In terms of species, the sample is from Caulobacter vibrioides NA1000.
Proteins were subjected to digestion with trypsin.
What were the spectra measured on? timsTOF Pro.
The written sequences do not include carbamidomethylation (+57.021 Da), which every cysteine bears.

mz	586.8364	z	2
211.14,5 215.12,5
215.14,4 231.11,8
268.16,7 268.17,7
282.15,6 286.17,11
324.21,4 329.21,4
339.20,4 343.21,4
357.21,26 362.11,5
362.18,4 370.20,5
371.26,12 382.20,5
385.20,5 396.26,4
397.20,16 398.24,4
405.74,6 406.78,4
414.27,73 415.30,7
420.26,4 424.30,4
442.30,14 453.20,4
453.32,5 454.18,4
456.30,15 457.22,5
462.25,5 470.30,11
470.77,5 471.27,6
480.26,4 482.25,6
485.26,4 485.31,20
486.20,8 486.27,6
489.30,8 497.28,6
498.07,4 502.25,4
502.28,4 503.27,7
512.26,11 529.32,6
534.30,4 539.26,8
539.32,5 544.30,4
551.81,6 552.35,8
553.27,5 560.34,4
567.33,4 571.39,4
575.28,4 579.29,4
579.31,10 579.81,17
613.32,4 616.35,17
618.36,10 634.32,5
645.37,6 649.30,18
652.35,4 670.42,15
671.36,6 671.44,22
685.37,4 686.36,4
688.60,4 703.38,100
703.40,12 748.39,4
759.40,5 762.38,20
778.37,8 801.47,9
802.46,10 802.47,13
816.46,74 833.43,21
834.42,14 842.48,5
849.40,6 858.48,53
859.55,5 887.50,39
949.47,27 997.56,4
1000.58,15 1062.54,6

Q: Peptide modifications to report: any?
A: No reportable modification.

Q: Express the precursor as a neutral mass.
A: 1171.658 Da, where the mass equals 2 times (m/z − 1.00728).

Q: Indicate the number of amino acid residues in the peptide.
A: Number of residues: 12.

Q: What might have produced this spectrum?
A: ATLALSMAPLGK
Probability correct: 0.99
Close rivals: none in contention

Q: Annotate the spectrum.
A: 703.38 is y(7) | 816.46 is y(8) | 414.27 is y(4) | 887.50 is y(9) | 357.21 is b(4) | 485.31 is y(5) | 616.35 is y(6) | 1000.58 is y(10) | 442.30 is a(5) | 286.17 is b(3) | 470.30 is b(5) | 268.17 is b(3)-H2O | 759.40 is b(8) | 539.32 is b(6)-H2O | 339.20 is b(4)-H2O | 396.26 is y(4)-H2O | 329.21 is a(4) | 685.37 is y(7)-H2O | 686.36 is y(7)-NH3